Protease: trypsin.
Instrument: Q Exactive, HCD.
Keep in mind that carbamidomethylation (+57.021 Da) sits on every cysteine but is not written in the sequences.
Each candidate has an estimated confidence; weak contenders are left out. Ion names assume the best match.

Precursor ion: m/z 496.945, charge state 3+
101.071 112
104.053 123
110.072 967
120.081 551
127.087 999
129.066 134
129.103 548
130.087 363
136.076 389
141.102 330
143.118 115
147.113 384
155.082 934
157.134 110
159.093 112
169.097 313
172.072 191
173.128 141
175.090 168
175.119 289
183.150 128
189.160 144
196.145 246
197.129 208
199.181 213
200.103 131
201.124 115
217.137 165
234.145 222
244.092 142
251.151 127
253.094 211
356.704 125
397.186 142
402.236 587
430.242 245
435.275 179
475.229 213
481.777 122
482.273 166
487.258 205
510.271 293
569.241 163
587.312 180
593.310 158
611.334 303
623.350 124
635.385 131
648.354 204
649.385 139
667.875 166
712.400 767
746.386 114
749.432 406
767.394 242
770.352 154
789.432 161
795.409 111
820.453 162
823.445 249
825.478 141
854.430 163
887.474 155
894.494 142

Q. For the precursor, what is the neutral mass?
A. A neutral mass of 1487.813 Da follows from (m/z − 1.00728) × 3.

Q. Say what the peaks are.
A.
- y1 +K, 147.113
- y2 +S, 234.145
- y4 +PA, 402.236
- y7 +PNV, 712.400
- y7++, 356.704
- y8 +L, 825.478
- y9++ +H, 481.777
- y12++ +SAT, 611.334
- y13++ +I, 667.875
- b2 +GP, 155.082
- y1-H2O, 129.103
- y1-NH3, 130.087
- a2, 127.087
- int(SATH), 397.186
- imm(H), 110.072

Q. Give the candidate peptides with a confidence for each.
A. GPISATHLPNVPASK, 99%

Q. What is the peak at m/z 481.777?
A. Peak m/z 481.777 -> y9++: the last 9 residues (HLPNVPASK), charge 2+.

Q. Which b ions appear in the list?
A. b2.

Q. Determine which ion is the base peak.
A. The ion at m/z 127.087 is a2, corresponding to the first 2 residues (GP), charge 1+, minus CO.